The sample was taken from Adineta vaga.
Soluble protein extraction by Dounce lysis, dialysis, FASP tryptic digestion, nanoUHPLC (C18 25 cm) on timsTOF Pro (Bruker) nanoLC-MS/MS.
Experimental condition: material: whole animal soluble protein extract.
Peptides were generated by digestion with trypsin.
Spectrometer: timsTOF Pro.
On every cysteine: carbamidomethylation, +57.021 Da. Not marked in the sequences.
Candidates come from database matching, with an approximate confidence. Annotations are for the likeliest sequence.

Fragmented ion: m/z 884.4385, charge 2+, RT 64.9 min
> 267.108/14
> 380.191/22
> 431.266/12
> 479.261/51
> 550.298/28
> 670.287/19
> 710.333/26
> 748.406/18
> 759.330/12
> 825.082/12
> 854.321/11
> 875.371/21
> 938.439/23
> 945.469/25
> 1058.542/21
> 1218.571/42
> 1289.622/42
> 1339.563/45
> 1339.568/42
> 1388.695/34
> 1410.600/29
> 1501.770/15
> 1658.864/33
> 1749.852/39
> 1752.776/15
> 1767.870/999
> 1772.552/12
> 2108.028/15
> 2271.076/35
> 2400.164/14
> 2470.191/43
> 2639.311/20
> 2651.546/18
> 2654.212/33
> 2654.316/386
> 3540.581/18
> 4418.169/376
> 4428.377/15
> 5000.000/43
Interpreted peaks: 945.47 = y8, 1058.54 = y9, 1218.57 = y10, 1289.62 = y11, 1388.70 = y12, 1501.77 = y13, 267.11 = b2, 380.19 = b3, 479.26 = b4, 550.30 = b5, 710.33 = b6, 938.44 = b8, 1767.87 = prec
ID: HEIVACIDGLLENER (fairly confident, 90%)
Mods: only the fixed ones
Theoretical neutral mass: 1766.8621 Da
Precursor mass error: +0.2 ppm
Intensity explained: 50%
Cleavages seen: 7 of 14
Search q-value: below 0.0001
Residues whose order the peaks leave open: H1-E2, G9-R15